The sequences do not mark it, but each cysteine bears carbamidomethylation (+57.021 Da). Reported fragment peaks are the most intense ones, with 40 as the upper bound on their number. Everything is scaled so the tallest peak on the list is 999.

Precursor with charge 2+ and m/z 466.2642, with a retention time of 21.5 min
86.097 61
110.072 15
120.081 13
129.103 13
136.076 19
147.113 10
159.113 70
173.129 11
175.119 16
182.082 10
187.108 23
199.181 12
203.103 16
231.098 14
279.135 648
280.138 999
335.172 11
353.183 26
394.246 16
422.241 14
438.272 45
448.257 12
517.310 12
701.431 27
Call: TEAITQIR
Probability: 45%
Could also be: none close
Peak assignments: {"175.119": "y1 +R", "517.310": "y4 +TQI", "701.431": "y6 +AI", "231.098": "b2 +TE", "203.103": "a2", "86.097": "Imm-L/I"}

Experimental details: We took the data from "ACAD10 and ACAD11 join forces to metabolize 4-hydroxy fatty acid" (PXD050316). The sample material stems from Homo sapiens. HA/SBP-tagged ACAD10 affinity-purified from HepG2 lysate with anti-HA or streptavidin beads; S-Trap digestion with trypsin/LysC; nano-LC reversed-phase C18 gradient; Orbitrap Fusion Lumos DDA with HCD, Orbitrap MS1/MS2; Proteome Discoverer Sequest search. The proteins underwent trypsin digestion. Instrument and fragmentation method: Orbitrap Fusion Lumos, HCD.